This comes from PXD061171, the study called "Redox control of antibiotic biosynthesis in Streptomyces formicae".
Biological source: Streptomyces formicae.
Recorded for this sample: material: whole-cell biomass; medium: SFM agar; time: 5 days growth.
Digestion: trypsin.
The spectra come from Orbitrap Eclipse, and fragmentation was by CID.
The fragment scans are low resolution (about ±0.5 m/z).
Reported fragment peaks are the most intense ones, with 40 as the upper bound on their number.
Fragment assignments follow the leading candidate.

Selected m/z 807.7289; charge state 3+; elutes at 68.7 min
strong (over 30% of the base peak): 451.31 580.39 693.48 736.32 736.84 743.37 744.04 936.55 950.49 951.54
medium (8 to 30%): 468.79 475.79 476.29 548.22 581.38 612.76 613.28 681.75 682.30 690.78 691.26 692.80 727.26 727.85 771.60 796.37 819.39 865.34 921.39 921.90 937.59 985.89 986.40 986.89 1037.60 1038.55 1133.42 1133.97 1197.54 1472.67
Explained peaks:
m/z 451.31: y1
m/z 475.79: y5++
m/z 548.22: b6++
m/z 580.39: y2
m/z 612.76: b7++
m/z 682.30: b3
m/z 692.80: b8++
m/z 693.48: y3
m/z 727.26: b9-H2O++
m/z 736.32: b9++
m/z 819.39: b4
m/z 865.34: b11++
m/z 921.90: b12++
m/z 950.49: y5
m/z 951.54: y5 isotope
m/z 986.40: b13++
m/z 1037.60: y6
m/z 1038.55: y6 isotope
m/z 1197.54: y7
Ranking:
* [+304.2071]-FETHFEEC[+57.0215]SPC[+57.0215]LEK[+304.2071]	secure
Modified residues: a TMTpro tag on the N-terminus, carbamidomethylation on C8, carbamidomethylation on C11 and a TMTpro tag on K14
Calculated monoisotopic mass: 2420.1638 Da
Precursor mass error: +0.5 ppm
Bond coverage: 9 of 13
Residues whose order the peaks leave open: F1-T3, F5-E6, P10-C11